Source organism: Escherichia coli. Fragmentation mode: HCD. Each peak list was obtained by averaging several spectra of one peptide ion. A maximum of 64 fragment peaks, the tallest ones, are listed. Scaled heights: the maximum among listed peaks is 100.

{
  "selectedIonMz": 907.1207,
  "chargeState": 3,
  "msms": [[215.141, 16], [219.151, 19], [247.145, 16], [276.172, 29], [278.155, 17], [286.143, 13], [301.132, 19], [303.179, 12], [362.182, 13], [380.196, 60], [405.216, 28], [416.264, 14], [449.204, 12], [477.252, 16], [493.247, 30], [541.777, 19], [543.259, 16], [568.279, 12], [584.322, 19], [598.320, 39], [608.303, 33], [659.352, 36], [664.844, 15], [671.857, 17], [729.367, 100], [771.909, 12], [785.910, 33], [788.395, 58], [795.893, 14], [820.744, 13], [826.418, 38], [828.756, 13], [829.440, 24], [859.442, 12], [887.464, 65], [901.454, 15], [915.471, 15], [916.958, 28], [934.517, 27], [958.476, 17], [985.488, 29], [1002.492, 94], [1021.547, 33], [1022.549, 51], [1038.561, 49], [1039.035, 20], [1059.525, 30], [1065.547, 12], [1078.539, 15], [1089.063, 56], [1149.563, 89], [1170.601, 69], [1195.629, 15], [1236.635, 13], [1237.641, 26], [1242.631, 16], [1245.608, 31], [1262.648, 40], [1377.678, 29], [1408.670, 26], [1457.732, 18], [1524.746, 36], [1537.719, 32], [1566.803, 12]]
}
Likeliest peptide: LEHYTGRQPIFDLFDVENEIQR [0.99]
Mods: none; Formula: C122H183N33O38; Bond coverage: 15 of 21; Source protein: Ribonuclease G (rng, P0A9J0); Protein's organism: Escherichia coli; Stretches of unproven order: L1-E2, T5-Q8, N18-E19, Q21-R22
Labelled peaks: 215.141 a2 | 301.132 internal HY | 303.179 y2 | 362.182 b3-H2O | 380.196 b3 | 416.264 y3 | 493.247 b8 2+ | 541.777 b9 2+ | 543.259 b4 | 598.320 b10 2+ | 659.352 y5 | 671.857 b11 2+ | 729.367 b12 2+ | 785.910 b13 2+ | 788.395 y6 | 826.418 y20 3+ | 859.442 b14 2+ | 887.464 y7 | 901.454 p-NH3 3+ | 916.958 b15 2+ | 985.488 b8 | 1002.492 y8 | 1089.063 y18 2+ | 1149.563 y9 | 1170.601 y19 2+ | 1195.629 b10 | 1245.608 y10-NH3 | 1262.648 y10 | 1377.678 y11 | 1457.732 b12 | 1524.746 y12